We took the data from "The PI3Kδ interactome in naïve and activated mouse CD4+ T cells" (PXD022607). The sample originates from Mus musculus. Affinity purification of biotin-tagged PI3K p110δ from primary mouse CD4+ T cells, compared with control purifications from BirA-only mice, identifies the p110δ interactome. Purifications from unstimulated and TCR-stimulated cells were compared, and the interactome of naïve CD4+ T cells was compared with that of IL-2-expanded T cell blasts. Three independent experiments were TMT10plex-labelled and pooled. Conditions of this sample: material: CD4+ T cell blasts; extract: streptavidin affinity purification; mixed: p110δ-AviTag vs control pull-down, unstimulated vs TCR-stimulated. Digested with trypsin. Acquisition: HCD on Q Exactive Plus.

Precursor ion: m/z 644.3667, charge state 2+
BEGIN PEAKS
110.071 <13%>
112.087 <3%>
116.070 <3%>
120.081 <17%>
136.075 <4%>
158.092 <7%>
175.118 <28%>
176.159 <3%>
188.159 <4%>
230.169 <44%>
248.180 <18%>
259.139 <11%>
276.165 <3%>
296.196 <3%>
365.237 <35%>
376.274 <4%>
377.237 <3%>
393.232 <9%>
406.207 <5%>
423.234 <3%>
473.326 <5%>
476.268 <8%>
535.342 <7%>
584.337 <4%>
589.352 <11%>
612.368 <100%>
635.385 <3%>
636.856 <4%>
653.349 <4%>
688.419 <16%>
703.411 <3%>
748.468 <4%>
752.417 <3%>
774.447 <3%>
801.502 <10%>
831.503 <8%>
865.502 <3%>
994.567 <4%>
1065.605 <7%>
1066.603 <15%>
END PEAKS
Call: (tmt)-YM(ox)IVLFTR, confident, 99%
Modified residues: a TMT 6/10/11-plex tag on the N-terminus and oxidation on M2
Molecular formula: C58[13C]4H99N12[15N]O14S
Identified fragments:
ion	m/z
parent-64^2+	612.368
cleaved tag	230.169
a1	365.237
y1	175.118
imm. F	120.081
b4-64	688.419
b3-64	589.352
y2-17	259.139
b5-64	801.502
b1	393.232
y7-64	831.503
b2-64	476.268
y1-17	158.092
y3-17	406.207
b3	653.349
b6-18	994.567
imm. Y	136.075
y6	748.468
b4	752.417
y5	635.385
b5	865.502
y2	276.165
imm. R-17	112.087
y3	423.234